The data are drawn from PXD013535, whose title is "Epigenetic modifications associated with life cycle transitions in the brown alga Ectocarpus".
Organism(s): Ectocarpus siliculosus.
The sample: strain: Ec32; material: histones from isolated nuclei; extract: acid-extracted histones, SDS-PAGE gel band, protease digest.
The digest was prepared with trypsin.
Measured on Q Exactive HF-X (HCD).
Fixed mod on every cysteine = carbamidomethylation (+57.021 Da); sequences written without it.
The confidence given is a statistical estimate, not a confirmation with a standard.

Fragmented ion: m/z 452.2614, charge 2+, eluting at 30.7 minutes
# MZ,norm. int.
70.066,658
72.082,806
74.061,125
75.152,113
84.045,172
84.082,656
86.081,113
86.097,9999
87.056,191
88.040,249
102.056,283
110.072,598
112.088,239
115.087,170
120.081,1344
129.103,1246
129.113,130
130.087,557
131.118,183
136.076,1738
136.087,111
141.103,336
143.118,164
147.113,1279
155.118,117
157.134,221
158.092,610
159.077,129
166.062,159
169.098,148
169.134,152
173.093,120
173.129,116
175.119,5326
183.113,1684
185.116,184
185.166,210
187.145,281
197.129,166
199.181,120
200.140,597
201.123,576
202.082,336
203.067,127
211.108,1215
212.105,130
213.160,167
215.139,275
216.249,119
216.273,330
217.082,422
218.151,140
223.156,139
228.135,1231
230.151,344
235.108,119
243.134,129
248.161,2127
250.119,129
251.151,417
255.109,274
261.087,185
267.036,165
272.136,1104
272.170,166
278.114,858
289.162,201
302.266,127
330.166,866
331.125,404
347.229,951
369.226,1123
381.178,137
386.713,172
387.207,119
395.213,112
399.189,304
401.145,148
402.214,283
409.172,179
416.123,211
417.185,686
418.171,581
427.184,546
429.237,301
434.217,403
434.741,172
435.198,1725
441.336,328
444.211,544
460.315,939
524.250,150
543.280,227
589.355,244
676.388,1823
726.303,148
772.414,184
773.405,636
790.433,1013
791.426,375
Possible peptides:
- LNSELVTK	99%
Modifications: none
Elemental formula: C39H70N10O14
Bond coverage: 7 of 7
Organism: Ectocarpus siliculosus
Observed mass: 902.508 Da
Residues the ladder does not order: none
Assignments:
- Imm-V, 72.082
- Imm-T, 74.061
- Imm-E-H2O, 84.045
- Imm-K-NH3, 84.082
- Imm-L/I, 86.097
- Imm-N, 87.056
- Imm-E, 102.056
- y1-H2O, 129.103
- y1-NH3, 130.087
- y1, 147.113
- int. VT-CO, 173.129
- int. VT-H2O, 183.113
- int. LV-CO, 185.166
- a2, 200.140
- int. VT, 201.123
- int. NS, 202.082
- b2-NH3, 211.108
- int. LV, 213.160
- int. EL-CO, 215.139
- int. SE, 217.082
- b2, 228.135
- y2-H2O, 230.151
- int. EL, 243.134
- y2, 248.161
- int. SEL, 330.166
- int. NSE, 331.125
- y3, 347.229
- y7-H2O(2+), 386.713
- y7-NH3(2+), 387.207
- b4-NH3, 427.184
- int. SELV, 429.237
- b4, 444.211
- y4, 460.315
- y5, 589.355
- y6, 676.388
- y7-H2O, 772.414
- y7-NH3, 773.405
- y7, 790.433